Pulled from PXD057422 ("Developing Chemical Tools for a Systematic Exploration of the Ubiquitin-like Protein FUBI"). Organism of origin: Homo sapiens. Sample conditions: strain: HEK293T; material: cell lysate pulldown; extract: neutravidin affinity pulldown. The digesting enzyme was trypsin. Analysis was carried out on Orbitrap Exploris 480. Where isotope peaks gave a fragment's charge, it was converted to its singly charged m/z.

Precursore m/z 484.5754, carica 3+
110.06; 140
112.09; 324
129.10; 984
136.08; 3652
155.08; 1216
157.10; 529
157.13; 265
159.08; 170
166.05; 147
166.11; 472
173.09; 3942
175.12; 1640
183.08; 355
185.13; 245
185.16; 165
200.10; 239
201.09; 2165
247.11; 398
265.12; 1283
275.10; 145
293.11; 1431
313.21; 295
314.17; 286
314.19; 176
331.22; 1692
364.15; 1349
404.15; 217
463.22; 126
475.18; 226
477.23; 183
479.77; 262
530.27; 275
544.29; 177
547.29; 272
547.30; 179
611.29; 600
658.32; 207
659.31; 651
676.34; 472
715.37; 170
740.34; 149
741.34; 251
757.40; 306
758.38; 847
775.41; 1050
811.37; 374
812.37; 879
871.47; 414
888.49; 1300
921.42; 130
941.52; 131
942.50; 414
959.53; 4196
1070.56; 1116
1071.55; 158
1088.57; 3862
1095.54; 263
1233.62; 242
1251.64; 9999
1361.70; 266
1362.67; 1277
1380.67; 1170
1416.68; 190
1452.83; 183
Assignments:
- y8, 959.53
- y9 +E, 1088.57
- y10 +Y, 1251.64
- y11 +Q[+0.9840], 1380.67
- b2 +AQ[+0.9840], 201.09
- b3 +Y, 364.15
- y1-H2O, 129.10
- y8-H2O, 941.52
- y8-NH3, 942.50
- y9-H2O, 1070.56
- y9-NH3, 1071.55
- y10-H2O, 1233.62
- y11-H2O, 1362.67
- b2-H2O, 183.08
- b4-H2O, 475.18
- a2, 173.09
- internal-IA-CO, 157.13
- internal-IA, 185.13
- internal-Q[+0.9840]Y-CO, 265.12
- internal-Q[+0.9840]Y, 293.11
- internal-IAE, 314.17
- immonium R-NH3, 112.09
- immonium Y, 136.08
Sequence: AQ[+0.9840]YETIAEQNRK
Match probability: 50%
Competing matches: something else - 50%
Precursor neutral mass: 1450.704 Da